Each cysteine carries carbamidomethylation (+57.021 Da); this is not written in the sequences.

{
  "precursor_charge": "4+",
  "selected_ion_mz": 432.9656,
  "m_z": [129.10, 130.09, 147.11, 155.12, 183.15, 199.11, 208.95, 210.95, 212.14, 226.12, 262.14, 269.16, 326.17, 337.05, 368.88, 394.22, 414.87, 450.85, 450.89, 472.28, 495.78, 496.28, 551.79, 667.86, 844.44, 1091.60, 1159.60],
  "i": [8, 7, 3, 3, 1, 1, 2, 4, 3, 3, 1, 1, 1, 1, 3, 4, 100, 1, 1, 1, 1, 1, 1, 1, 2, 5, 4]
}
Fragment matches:
y1 147.11
y2 262.14
y4 472.28
y8^2 495.78
y9 1091.60
y11^2 667.86
y1-H2O 129.10
y1-NH3 130.09
b11-H3PO4 1159.60
y8^2 13C 496.28
Likeliest peptide: GGS[Phospho]IDKTHRPQPLDK
Confidence: 90%
Modifications: phosphorylation on S3
Elemental formula: C70H118N23O26P
Calculated mass: 1727.8356 Da
Share of listed intensity explained: 20%
Backbone bonds with an ion: 6 of 14
Protein match: Protein RIC1 homolog (A0A913X7S1)
Residues: 772-786
Measured neutral mass: 1727.833 Da

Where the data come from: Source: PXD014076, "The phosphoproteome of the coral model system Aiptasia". The sample originates from Exaiptasia diaphana. Urea lysis, FASP trypsin/Lys-C digestion, high pH reversed-phase fractionation, TiO2 phosphopeptide enrichment, nanoLC on C18 with Q Exactive HF (DDA) or Orbitrap Fusion Lumos (DIA). Conditions of this sample: material: whole anemones; extract: TiO2 phosphopeptide enrichment after high pH fractionation. Peptides were produced with trypsin as the protease. The software merged each recognised isotope cluster into one peak at charge 1.